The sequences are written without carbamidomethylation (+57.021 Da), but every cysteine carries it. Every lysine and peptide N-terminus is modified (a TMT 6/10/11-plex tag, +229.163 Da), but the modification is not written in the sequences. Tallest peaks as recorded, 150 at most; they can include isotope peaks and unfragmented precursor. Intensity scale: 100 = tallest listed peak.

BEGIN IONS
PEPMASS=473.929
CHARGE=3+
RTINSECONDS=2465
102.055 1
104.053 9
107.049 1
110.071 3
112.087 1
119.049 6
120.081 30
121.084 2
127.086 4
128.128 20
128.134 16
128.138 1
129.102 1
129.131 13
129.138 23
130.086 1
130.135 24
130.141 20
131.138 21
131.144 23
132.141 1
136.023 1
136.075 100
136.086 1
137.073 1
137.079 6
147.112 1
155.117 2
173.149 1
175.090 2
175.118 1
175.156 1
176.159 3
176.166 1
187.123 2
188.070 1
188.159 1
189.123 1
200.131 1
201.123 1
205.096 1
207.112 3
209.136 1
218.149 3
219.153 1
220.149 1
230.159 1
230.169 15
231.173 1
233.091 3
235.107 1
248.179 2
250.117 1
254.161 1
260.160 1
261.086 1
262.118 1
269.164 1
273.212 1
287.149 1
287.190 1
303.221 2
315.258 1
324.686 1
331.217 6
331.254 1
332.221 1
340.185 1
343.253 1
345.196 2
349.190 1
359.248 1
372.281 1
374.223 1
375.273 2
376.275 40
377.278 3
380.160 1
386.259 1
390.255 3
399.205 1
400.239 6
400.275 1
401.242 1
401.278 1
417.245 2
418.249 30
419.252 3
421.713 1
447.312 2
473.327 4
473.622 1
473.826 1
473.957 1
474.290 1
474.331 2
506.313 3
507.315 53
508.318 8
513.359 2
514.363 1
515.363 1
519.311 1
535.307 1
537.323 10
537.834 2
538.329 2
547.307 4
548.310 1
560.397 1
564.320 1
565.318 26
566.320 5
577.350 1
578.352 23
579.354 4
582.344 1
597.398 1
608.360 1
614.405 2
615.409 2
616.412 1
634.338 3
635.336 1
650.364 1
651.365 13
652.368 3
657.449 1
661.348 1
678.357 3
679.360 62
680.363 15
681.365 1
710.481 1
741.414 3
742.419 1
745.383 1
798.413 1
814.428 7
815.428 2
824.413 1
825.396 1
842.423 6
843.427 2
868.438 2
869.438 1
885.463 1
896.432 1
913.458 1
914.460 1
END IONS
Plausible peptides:
1. TSFNYAMK	very strong
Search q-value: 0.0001
Species: Homo sapiens
Precursor neutral mass: 1418.765 Da
Order not shown by the fragments: none
Matched peaks:
- 376.28: y1
- 507.32: y2
- 254.16: y2^2+
- 578.35: y3
- 741.41: y4
- 331.22: b1
- 418.25: b2
- 565.32: b3
- 679.36: b4
- 842.42: b5
- 913.46: b6
- 359.25: y1-NH3
- 400.24: b2-H2O
- 547.31: b3-H2O
- 661.35: b4-H2O
- 824.41: b5-H2O
- 825.40: b5-NH3
- 896.43: b6-NH3
- 303.22: a1
- 390.26: a2
- 537.32: a3
- 651.37: a4
- 814.43: a5
- 885.46: a6
- 207.11: internal SF-CO
- 235.11: internal SF
- 262.12: internal FN
- 104.05: imm(M)
- 120.08: imm(F)
- 136.08: imm(Y)
- 230.17: tag ion
- 128.13: tag reporter
- 128.13: tag reporter
- 128.14: tag reporter
- 129.13: tag reporter
- 129.14: tag reporter
- 130.14: tag reporter
- 130.14: tag reporter
- 131.14: tag reporter
- 131.14: tag reporter
- 121.08: imm(F) 13C
- 132.14: tag reporter 13C
- 137.08: imm(Y) 13C
- 231.17: tag ion 13C
- 332.22: b1 13C
- 377.28: y1 13C
- 401.24: b2-H2O 13C
- 419.25: b2 13C
- 508.32: y2 13C
- 538.33: a3 13C
- 548.31: b3-H2O 13C
- 566.32: b3 13C
- 579.35: y3 13C
- 652.37: a4 13C
- 680.36: b4 13C
- 681.37: b4 13C2
- 742.42: y4 13C
- 815.43: a5 13C
- 843.43: b5 13C
- 914.46: b6 13C

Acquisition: Source species: Homo sapiens. The study asks what the histone methyltransferase KMT9 does in lung cancer cells. A549 lung adenocarcinoma cells were transfected with control siRNA or siRNA against KMT9alpha (4 replicates each), and proteomes were compared by TMT multiplexing alongside RNA-Seq and functional assays. The digesting enzyme was trypsin. Peptides were fragmented with HCD and the spectra were recorded on Q Exactive.